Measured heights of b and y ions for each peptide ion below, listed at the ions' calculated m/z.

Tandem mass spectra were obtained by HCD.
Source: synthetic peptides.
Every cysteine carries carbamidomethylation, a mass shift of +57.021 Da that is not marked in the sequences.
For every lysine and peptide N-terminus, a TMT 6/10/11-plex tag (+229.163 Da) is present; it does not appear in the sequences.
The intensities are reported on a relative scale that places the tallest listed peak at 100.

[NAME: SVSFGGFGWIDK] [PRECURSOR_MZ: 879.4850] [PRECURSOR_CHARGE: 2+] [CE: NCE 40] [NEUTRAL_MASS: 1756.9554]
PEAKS
317.202 [73] b1
376.276 [100] y1
416.271 [42] b2
491.303 [30] y2
503.303 [46] b3
604.387 [20] y3
650.371 [15] b4
707.393 [19] b5
764.414 [26] b6
790.466 [9] y4
847.488 [13] y5
911.482 [14] b7
968.504 [24] b8
994.556 [4] y6
1051.577 [5] y7
1108.599 [10] y8
1154.583 [6] b9
1255.667 [3] y9
1267.667 [2] b10
1342.699 [3] y10
1382.694 [4] b11
1441.768 [2] y11

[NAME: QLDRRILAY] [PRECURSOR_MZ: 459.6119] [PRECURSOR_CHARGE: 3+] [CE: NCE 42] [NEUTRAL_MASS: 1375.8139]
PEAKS
182.081 [89] y1
253.118 [20] y2
358.229 [84] b1
371.724 [18] b4²⁺
396.248 [32] y6²⁺
449.775 [14] b5²⁺
471.313 [34] b2
479.286 [4] y4
506.317 [5] b6²⁺
510.303 [4] y8²⁺
562.859 [9] b7²⁺
586.340 [100] b3
635.388 [5] y5
742.441 [14] b4
791.489 [2] y6

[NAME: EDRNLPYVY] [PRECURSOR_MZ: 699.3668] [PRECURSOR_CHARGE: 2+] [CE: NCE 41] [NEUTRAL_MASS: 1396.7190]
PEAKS
182.081 [44] y1
281.150 [18] y2
359.213 [31] b1
372.696 [87] b4²⁺
429.238 [36] b5²⁺
474.240 [72] b2
477.764 [100] b6²⁺
541.266 [8] y4
559.296 [72] b7²⁺
608.830 [5] b8²⁺
630.341 [15] b3
744.384 [33] b4
857.468 [18] b5
924.494 [38] y7
954.521 [8] b6
1039.521 [21] y8
1117.584 [23] b7

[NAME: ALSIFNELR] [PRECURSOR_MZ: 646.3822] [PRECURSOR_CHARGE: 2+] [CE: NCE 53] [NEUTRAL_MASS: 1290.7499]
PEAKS
175.119 [78] y1
288.203 [46] y2
301.207 [72] b1
414.291 [52] b2
417.246 [2] y3
501.323 [100] b3
531.289 [2] y4
614.407 [25] b4
678.357 [2] y5
761.476 [6] b5
875.519 [3] b6
878.473 [2] y7

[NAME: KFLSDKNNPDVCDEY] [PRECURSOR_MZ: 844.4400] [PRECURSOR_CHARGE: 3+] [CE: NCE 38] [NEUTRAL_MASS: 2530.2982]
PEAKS
182.081 [26] y1
294.218 [14] b1²⁺
367.752 [23] b2²⁺
424.294 [23] b3²⁺
467.810 [7] b4²⁺
525.323 [49] b5²⁺
587.428 [23] b1
703.952 [7] b6²⁺
734.497 [9] b2
760.974 [30] b7²⁺
817.995 [79] b8²⁺
866.522 [5] b9²⁺
897.329 [5] y7
924.035 [100] b10²⁺
973.569 [12] b11²⁺
1049.640 [28] b5
1111.098 [9] b13²⁺

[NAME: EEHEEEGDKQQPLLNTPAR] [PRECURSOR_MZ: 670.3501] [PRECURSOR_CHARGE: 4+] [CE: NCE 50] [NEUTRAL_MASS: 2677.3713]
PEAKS
175.119 [27] y1
246.156 [3] y2
313.161 [48] b3²⁺
343.209 [17] y3
359.213 [42] b1
377.682 [25] b4²⁺
442.203 [14] b5²⁺
444.257 [7] y4
488.255 [100] b2
506.725 [4] b6²⁺
514.588 [3] b9³⁺
535.235 [2] b7²⁺
557.274 [1] b10³⁺
558.299 [14] y5
592.749 [3] b8²⁺
625.314 [34] b3
642.348 [1] y15³⁺
671.383 [15] y6
754.357 [9] b4
771.378 [3] b9²⁺
784.468 [6] y7
835.407 [1] b10²⁺
881.520 [13] y8
883.399 [4] b5
899.436 [1] b11²⁺
1012.442 [2] b6
1184.490 [5] b8

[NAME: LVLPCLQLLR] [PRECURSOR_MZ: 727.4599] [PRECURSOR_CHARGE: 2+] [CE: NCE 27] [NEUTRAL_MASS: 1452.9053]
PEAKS
175.119 [38] y1
288.203 [3] y2
343.254 [62] b1
401.287 [4] y3
442.323 [63] b2
529.346 [3] y4
555.407 [96] b3
812.490 [8] b5
899.513 [100] y7
925.574 [7] b6
1012.597 [50] y8
1111.666 [54] y9
1166.717 [10] b8
1279.801 [20] b9

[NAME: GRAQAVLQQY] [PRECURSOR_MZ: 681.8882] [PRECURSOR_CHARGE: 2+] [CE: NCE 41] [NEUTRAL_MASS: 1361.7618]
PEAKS
182.081 [48] y1
287.192 [3] b1
310.140 [6] y2
357.216 [68] b5²⁺
406.751 [97] b6²⁺
443.293 [16] b2
463.293 [69] b7²⁺
514.330 [26] b3
527.322 [68] b8²⁺
591.351 [11] b9²⁺
642.388 [24] b4
713.426 [74] b5
812.494 [100] b6
925.578 [76] b7
1053.637 [31] b8

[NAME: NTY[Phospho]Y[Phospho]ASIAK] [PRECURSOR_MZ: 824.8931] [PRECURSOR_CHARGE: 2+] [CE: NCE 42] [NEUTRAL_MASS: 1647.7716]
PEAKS
344.213 [68] b1
376.276 [100] y1
445.261 [34] b2
447.313 [80] y2
560.397 [26] y3
647.429 [28] y4
688.290 [15] b3
718.466 [22] y5
931.320 [12] b4
961.496 [4] y6
1002.357 [6] b5
1089.389 [4] b6
1273.510 [2] b8

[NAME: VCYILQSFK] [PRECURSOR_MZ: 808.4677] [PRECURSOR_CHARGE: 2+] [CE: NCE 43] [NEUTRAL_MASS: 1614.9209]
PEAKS
329.239 [81] b1
376.276 [59] y1
489.269 [100] b2
523.344 [36] y2
610.376 [47] y3
652.333 [89] b3
738.435 [36] y4
765.417 [64] b4
851.519 [32] y5
878.501 [43] b5
964.603 [12] y6
1006.559 [18] b6
1127.666 [8] y7